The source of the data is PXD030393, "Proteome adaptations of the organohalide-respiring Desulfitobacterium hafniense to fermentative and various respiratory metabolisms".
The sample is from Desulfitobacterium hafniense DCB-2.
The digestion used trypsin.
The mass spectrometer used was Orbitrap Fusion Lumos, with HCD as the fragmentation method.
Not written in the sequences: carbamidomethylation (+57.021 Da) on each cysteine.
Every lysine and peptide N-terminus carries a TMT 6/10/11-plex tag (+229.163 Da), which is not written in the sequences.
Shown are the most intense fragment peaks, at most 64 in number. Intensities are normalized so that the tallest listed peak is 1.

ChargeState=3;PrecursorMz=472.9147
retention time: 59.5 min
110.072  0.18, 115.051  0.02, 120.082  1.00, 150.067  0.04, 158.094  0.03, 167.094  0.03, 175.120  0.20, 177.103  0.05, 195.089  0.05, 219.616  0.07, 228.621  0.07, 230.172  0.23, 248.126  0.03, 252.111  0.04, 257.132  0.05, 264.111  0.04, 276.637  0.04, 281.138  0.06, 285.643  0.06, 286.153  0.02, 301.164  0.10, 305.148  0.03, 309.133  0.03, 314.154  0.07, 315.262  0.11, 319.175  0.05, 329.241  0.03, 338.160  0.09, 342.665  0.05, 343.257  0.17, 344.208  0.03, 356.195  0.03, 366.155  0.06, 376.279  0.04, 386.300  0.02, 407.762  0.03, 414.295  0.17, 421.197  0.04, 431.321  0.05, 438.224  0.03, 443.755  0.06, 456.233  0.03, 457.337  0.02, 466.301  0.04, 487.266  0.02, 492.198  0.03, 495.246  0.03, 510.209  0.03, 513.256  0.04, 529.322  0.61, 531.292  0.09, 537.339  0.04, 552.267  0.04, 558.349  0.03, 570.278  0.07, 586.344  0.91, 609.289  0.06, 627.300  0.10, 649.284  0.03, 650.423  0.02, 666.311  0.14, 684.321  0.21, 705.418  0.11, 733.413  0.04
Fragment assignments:
| m/z | ion |
|---|---|
| 175.120 | y1+ |
| 456.233 | y3+ |
| 228.621 | y3++ |
| 513.256 | y4+ |
| 257.132 | y4++ |
| 570.278 | y5+ |
| 285.643 | y5++ |
| 627.300 | y6+ |
| 314.154 | y6++ |
| 684.321 | y7+ |
| 342.665 | y7++ |
| 343.257 | b1+ |
| 414.295 | b2+ |
| 529.322 | b3+ |
| 586.344 | b4+ |
| 733.413 | b5+ |
| 158.094 | y1-NH3+ |
| 286.153 | y2-NH3+ |
| 438.224 | y3-H2O+ |
| 495.246 | y4-H2O+ |
| 315.262 | a1+ |
| 386.300 | a2+ |
| 558.349 | a4+ |
| 705.418 | a5+ |
| 115.051 | internal GG |
| 110.072 | imm. H |
| 120.082 | imm. F |
| 230.172 | intact tag |
Top candidate: IADGFGGGGH[Oxidation]QR (70%)